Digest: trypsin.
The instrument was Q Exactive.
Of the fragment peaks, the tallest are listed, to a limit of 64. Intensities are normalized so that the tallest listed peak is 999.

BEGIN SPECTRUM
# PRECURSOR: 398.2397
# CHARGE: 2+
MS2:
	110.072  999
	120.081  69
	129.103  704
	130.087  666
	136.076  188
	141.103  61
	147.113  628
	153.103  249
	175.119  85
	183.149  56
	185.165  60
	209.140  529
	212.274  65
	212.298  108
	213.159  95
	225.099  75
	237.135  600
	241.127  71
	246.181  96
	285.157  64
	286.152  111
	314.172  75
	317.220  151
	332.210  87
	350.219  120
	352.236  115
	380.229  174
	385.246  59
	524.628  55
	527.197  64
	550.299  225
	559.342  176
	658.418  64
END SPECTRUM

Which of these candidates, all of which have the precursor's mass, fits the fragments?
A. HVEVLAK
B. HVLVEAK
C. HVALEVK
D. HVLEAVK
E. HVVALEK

D, HVLEAVK. Tally of matched b and y ions: 4 for A, 5 for B, 6 for C, 8 for D and 4 for E.

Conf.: almost certain
Peaks accounted for: 110.072 is immonium H, 129.103 is y1-H2O, 130.087 is y1-NH3, 147.113 is y1, 185.165 is int. VL-CO, 209.140 is a2, 213.159 is int. VL, 237.135 is b2, 246.181 is y2, 314.172 is int. LEA, 317.220 is y3, 332.210 is b3-H2O, 350.219 is b3, 550.299 is b5, 559.342 is y5, 658.418 is y6